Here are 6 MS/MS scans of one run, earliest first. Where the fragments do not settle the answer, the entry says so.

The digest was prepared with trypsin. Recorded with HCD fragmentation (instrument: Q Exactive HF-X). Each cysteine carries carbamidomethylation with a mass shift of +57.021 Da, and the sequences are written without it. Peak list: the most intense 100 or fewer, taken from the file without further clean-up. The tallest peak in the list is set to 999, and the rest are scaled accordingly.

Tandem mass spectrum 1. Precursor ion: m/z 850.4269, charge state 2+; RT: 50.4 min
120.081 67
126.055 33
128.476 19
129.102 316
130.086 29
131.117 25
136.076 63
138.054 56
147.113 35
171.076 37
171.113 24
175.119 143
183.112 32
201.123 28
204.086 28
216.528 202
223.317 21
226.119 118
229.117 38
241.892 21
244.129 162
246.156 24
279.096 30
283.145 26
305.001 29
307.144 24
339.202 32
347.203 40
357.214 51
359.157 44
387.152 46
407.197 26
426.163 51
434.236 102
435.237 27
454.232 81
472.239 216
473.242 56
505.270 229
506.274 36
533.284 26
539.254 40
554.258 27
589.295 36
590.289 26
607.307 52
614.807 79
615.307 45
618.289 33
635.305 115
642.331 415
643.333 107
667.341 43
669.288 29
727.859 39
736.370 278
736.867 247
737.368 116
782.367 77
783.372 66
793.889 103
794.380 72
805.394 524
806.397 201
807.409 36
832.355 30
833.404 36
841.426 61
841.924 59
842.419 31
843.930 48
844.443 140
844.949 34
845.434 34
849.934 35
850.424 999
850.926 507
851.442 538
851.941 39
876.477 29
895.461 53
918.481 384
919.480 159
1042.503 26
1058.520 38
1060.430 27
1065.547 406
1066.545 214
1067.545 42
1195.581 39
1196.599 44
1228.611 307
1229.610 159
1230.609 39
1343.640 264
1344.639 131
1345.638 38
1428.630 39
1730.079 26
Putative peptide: unknown

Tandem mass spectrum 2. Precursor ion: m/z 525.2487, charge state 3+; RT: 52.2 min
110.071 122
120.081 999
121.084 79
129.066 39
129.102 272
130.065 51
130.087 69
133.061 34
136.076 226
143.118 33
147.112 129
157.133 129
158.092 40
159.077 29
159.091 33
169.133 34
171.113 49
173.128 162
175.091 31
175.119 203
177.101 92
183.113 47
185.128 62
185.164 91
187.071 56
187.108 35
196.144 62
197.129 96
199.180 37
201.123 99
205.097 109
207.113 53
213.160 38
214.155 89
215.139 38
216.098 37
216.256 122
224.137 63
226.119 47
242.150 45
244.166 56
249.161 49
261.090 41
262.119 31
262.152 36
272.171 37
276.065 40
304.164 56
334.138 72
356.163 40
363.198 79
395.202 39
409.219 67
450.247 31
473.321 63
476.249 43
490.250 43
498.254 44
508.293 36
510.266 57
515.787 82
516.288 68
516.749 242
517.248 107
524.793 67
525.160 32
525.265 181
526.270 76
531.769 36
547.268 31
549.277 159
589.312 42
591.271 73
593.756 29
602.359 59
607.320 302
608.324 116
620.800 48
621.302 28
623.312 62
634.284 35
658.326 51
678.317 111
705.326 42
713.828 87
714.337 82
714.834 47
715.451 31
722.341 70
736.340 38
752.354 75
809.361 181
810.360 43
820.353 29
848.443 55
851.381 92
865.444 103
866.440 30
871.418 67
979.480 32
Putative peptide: no peptide assigned

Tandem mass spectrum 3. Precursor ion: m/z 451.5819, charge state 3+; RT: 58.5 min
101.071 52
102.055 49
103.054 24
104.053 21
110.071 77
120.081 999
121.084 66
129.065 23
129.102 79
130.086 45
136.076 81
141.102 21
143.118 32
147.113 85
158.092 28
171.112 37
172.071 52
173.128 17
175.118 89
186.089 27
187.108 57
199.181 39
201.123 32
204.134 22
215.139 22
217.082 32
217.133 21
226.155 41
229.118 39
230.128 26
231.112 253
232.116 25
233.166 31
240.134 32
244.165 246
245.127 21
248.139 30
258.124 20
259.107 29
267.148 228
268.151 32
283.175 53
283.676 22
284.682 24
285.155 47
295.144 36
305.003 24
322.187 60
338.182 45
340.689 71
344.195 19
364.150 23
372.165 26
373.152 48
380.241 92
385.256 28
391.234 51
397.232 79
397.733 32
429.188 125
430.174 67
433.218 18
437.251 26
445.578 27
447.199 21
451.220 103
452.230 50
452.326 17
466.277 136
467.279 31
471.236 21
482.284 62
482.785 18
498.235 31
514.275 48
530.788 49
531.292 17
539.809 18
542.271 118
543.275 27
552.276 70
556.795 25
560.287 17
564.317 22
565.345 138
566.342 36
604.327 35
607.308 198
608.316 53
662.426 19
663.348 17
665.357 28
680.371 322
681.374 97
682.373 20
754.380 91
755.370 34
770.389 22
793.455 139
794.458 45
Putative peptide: no reliable match

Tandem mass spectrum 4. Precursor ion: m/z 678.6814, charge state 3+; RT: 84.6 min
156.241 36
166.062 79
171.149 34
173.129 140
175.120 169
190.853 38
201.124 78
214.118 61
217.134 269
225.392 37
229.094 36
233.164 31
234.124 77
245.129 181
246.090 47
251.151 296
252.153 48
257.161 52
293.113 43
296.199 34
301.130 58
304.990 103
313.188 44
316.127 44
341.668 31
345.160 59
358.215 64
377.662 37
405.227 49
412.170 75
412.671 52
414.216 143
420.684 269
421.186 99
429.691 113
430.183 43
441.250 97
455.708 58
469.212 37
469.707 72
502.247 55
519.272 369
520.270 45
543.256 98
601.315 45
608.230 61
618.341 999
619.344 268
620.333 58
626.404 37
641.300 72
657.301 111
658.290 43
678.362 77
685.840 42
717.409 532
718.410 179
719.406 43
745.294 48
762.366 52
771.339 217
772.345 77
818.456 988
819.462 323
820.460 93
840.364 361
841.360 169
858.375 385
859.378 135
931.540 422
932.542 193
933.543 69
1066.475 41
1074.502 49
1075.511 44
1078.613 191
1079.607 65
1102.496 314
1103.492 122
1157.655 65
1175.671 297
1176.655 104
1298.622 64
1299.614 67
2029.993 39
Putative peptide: IHYENNSPFLTVVNMVR selected as M+1 [near certain, 99%]
Matched peaks:
618.341	y_5
818.456	y_7
717.409	y_6
931.540	y_8
858.375	b_7
519.272	y_4
840.364	b_7-18
819.462	y_7 isotope
1102.496	b_9
1175.671	y_10
251.151	b_2
217.134	internal-PF-28
420.684	b_7-18^2
619.344	y_5 isotope
771.339	b_6
932.542	y_8 isotope
1078.613	y_9
245.129	internal-PF
718.410	y_6 isotope
841.360	b_7-18 isotope
175.120	y_1
414.216	b_3
173.129	internal-TV-28
859.378	b_7 isotope
1103.492	b_9 isotope
429.691	b_7^2
657.301	b_5
421.186	b_7-18^2 isotope
543.256	b_4
820.460	y_7 2nd isotope
201.124	internal-TV
772.345	b_6 isotope
469.707	b_8-17^2
933.543	y_8 2nd isotope
1299.614	b_11-17
1157.655	y_10-18
1079.607	y_9 isotope
1298.622	b_11-18
358.215	internal-PFL
214.118	internal-VN
345.160	internal-VNM
301.130	internal-HY
502.247	y_4-17
257.161	y_2-17
1074.502	a_9
405.227	y_3
252.153	b_2 isotope
246.090	internal-NM
601.315	y_5-17
520.270	y_4 isotope
316.127	internal-NNS
1075.511	a_9 isotope
313.188	internal-VVN
293.113	internal-YE
469.212	b_8-18^2
377.662	b_6-17^2
229.094	internal-NN

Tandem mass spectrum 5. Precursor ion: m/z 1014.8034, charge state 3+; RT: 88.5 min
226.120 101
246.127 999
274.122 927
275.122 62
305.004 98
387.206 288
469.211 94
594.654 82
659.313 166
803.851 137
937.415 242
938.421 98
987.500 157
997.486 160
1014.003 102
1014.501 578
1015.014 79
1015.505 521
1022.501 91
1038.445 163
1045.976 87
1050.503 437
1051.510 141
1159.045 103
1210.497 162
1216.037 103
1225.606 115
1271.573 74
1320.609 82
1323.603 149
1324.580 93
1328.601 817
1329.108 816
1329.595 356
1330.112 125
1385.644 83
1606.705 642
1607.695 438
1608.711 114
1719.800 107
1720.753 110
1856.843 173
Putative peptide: CLIPQNEVTMHLPAN(deam)IGDYTDFYSSR [very likely, 85%]
Matched peaks:
246.127	a_2
274.122	b_2
1328.601	y_23^2
1329.108	y_23^2 isotope
1606.705	y_14
1607.695	y_14 isotope
387.206	b_3
1856.843	y_16
659.313	y_5
1038.445	y_8
1210.497	y_10
1323.603	b_11
803.851	y_14^2
1608.711	y_14 2nd isotope
1719.800	b_15
1216.037	y_21^2
226.120	internal-PQ
1271.573	y_22-17^2
275.122	b_2 isotope

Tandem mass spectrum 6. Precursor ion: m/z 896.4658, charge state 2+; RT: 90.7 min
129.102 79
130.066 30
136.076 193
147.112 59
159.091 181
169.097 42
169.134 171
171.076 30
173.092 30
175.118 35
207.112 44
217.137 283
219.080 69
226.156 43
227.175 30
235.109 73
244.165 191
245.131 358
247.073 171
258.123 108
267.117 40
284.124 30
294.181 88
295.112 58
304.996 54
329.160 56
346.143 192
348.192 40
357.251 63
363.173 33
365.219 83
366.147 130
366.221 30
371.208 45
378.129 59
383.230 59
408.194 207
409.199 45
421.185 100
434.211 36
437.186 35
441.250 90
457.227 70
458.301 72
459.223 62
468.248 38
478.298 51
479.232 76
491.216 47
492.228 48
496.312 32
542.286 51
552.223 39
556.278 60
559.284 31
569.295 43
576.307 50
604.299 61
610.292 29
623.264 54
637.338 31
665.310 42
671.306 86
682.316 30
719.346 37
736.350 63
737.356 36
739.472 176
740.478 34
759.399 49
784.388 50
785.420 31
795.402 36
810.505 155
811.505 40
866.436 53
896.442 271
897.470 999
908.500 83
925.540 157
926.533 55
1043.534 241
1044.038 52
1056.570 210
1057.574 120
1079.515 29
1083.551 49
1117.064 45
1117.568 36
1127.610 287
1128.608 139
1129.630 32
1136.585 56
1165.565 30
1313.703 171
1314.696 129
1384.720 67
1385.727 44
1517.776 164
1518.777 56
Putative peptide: not identified